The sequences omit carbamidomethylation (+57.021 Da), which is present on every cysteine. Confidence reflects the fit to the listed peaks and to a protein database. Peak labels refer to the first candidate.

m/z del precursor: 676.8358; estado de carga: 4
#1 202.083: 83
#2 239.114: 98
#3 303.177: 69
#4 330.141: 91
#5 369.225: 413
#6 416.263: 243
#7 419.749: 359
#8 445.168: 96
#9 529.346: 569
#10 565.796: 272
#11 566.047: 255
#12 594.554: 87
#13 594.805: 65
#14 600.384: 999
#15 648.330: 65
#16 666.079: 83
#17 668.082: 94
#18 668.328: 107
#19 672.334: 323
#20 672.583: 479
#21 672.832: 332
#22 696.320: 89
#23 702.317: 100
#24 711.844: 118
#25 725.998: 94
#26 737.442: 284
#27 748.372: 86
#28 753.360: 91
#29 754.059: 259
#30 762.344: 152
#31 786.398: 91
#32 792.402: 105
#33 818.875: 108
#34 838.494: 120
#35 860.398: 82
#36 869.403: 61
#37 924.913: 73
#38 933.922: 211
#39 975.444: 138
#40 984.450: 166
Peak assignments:
  303.177 y2 +QR
  416.263 y3 +L
  529.346 y4 +I
  600.384 y5 +A
  737.442 y6 +H
  369.225 y6^2
  838.494 y7 +T
  419.749 y7^2
  754.059 y21^3
  792.402 y22^3 +D
  594.554 y22^4
  648.330 y24^4 +SQ
  202.083 b2 +NS
  330.141 b3 +Q
  445.168 b4 +D
  672.334 prec-H2O^4
  672.583 prec-NH3^4
  239.114 int TH
  594.805 y22^4 13C
  672.832 prec-NH3^4 13C
Call: NSQDGISLIQTAEGALTETHAILQR with a calcium ion in place of two protons (+37.947 Da) (unlocalised) (40%); alternatively none of these (60%)
Measured neutral mass: 2703.314 Da

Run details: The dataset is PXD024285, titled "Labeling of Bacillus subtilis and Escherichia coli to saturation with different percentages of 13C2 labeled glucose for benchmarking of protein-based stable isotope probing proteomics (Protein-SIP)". The study covers Escherichia coli and Bacillus subtilis subsp. subtilis 6051-HGW. Sample details: strain: ATCC 6051; material: cells; medium: Bacillus minimal medium with glucose; treatment: glucose-2-13C labeling; dose: 0% 13C2 glucose (natural abundance). The proteins underwent trypsin digestion. For these measurements the instrument was Q Exactive Plus and fragmentation was done by HCD.